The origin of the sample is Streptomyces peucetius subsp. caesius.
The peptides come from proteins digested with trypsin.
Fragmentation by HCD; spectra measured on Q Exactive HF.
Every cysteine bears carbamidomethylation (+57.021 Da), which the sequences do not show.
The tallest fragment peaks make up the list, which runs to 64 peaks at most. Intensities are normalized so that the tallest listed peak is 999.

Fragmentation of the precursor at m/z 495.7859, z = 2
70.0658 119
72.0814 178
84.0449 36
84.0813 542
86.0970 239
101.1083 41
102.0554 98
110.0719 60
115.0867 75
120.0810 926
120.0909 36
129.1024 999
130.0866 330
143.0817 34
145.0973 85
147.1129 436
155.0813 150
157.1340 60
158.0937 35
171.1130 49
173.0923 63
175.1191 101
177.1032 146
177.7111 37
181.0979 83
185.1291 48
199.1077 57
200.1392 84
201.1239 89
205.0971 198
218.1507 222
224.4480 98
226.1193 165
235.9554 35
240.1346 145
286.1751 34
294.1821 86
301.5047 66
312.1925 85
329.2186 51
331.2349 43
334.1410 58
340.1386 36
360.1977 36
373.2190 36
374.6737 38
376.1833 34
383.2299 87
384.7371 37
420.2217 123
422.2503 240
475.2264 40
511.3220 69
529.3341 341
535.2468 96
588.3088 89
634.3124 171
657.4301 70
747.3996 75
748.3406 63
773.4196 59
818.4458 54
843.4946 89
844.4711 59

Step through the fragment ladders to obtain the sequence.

The 2+ precursor at m/z 495.7859 corresponds to a neutral mass of 989.557 Da.

y ladder as read from the C-terminus, with water plus a proton (19.018) as the base:
y1 147.1129: +128.0951 = K
y2 218.1507: +71.0378 = A
y3 331.2349: +113.0842 = L/I
y5 529.3341: +198.0992 = possibly P + T
y6 657.4301: +128.0960 = K
y? 843.4946: +186.0645 = possibly W, or A + D, or E + G
Gap between the last y ion and the whole peptide (MH+): 147.07 = F

The b ladder begins at 1.007 (a proton) and is read from the N-terminus:
b2 205.0971: +204.0898 = possibly F + G
b3 334.1410: +129.0439 = E
b? 773.4196: +439.2786 = an open gap
Last b ion to whole peptide (MH+, less water): 199.13 = possibly A + K

From b 205.0971, y 843.4946 and the neutral mass: 57.02 = G

Result: FGEK<198.0992>LAK, incomplete where a mass is shown. Leu and Ile weigh the same, so both are written L.

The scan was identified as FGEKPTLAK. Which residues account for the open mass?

The gap of 198.0992 is PT, calculated 198.100.
Total: 989.555 Da calculated, 989.557 Da from the precursor.

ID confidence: confident
Annotated peaks:
- 147.1129: y1
- 218.1507: y2
- 331.2349: y3
- 529.3341: y5
- 657.4301: y6
- 329.2186: y6(2+)
- 843.4946: y8
- 422.2503: y8(2+)
- 205.0971: b2
- 334.1410: b3
- 773.4196: b7
- 129.1024: y1-H2O
- 130.0866: y1-NH3
- 200.1392: y2-H2O
- 201.1239: y2-NH3
- 511.3220: y5-H2O
- 384.7371: y7-H2O(2+)
- 177.1032: a2
- 157.1340: LA-CO internal
- 171.1130: PT-CO internal
- 181.0979: PT-H2O internal
- 185.1291: LA internal
- 199.1077: PT internal
- 286.1751: TLA internal
- 294.1821: PTL-H2O internal
- 312.1925: PTL internal
- 383.2299: PTLA internal
- 70.0658: imm. P
- 84.0449: imm. E-H2O
- 84.0813: imm. K-NH3
- 86.0970: imm. L/I
- 101.1083: imm. K
- 102.0554: imm. E
- 120.0810: imm. F